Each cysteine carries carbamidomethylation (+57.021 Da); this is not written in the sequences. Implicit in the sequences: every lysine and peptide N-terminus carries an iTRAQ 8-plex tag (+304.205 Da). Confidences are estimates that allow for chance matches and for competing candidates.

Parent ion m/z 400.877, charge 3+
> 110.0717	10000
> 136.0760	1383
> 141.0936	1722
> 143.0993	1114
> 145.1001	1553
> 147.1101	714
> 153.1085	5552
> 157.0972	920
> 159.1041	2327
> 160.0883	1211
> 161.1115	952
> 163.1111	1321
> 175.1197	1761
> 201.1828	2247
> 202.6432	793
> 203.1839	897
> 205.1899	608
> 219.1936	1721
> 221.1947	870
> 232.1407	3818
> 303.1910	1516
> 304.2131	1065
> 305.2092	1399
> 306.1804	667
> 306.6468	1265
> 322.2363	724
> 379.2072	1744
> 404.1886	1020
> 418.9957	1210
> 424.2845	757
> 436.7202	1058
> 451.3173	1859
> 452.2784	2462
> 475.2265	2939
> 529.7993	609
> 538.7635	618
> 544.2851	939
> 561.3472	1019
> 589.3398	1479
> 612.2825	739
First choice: FHHAGDGR
Match confidence: near certain, 99%
Mods: only the fixed ones; Calculated mass: 1199.6103 Da; Cleavages seen: 6 of 7; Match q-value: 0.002
Explained peaks: y1 = 175.1197, y2 = 232.1407, y4 = 404.1886, y5 = 475.2265, y6 = 612.2825, y6++ = 306.6468, b1 = 452.2784, b2 = 589.3398, a1 = 424.2845, a2 = 561.3472, Imm-H = 110.0717

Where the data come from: Species sampled: Penaeus vannamei. The peptides come from proteins digested with trypsin. Analysis was carried out on Q Exactive HF.